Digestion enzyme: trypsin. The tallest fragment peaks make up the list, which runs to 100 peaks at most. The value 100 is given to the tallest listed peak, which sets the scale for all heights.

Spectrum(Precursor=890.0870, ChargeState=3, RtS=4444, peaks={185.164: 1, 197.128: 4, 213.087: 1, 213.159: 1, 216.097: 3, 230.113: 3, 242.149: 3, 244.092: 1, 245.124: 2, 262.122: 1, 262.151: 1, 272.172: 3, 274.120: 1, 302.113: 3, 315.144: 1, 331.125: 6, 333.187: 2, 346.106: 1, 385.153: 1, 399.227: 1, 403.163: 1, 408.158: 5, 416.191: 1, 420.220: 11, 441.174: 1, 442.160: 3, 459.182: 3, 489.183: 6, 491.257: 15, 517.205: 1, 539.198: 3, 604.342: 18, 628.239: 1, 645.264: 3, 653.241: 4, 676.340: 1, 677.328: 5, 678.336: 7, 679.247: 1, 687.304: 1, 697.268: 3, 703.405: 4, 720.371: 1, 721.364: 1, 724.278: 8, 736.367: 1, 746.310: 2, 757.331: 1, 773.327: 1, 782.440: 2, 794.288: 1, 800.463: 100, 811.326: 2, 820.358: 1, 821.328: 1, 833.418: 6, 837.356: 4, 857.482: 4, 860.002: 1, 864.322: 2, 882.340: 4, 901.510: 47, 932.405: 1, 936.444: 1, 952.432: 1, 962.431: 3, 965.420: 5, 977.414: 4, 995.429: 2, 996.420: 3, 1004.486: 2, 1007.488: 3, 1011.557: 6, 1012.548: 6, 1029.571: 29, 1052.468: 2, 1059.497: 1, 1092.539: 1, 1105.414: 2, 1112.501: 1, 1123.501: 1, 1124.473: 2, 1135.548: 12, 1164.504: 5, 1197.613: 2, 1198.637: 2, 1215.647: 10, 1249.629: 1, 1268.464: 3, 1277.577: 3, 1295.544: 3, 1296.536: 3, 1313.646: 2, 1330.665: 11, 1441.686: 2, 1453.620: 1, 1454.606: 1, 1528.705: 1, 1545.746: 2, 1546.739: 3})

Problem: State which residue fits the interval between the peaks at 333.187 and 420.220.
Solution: Gap: 87.033 | Match: serine (S) | Residue mass: 87.032

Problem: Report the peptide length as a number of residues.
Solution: 24 amino acid residues.

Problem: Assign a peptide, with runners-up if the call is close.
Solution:
1) ASPM(ox)YMNALQSQDWQTPVLASASR | 95%

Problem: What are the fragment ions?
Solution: 800.463: y8, 901.510: y9, 1029.571: y10, 604.342: y6, 491.257: y5, 1330.665: y12, 420.220: y4, 1215.647: y11, 724.278: int(PM(ox)YMNA), 1012.548: y10-17, 331.125: int(SQD), 1011.557: y10-18, 408.158: int(PM(ox)Y), 882.340: b8, 703.405: y7, 653.241: int(PM(ox)YMN), 977.414: b9-18, 197.128: int(PV), 216.097: int(QS), 1546.739: y14 isotope, 697.268: b6, 459.182: int(QSQD), 302.113: int(DW), 230.113: int(QT), 242.149: int(LQ), 539.198: int(PM(ox)YM), 333.187: y3, 811.326: b7, 1545.746: y14, 1313.646: y12-17, 995.429: b9, 245.124: y2-17, 1441.686: y13-17, 864.322: b8-18, 1198.637: y11-17, 782.440: y8-18, 1059.497: b10-64, 244.092: int(QD), 262.151: y2, 315.144: int(WQ), 679.247: b6-18, 1453.620: b13, 721.364: y13-17^2+, 274.120: int(DW-28), 403.163: b4, 213.159: int(VL), 185.164: int(VL-28), 517.205: int(SQDW), 1123.501: b10, 794.288: b7-17, 416.191: int(WQT), 385.153: b4-18

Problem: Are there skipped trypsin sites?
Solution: No.

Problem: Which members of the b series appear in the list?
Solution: b4, b6, b7, b8, b9, b10 and b13.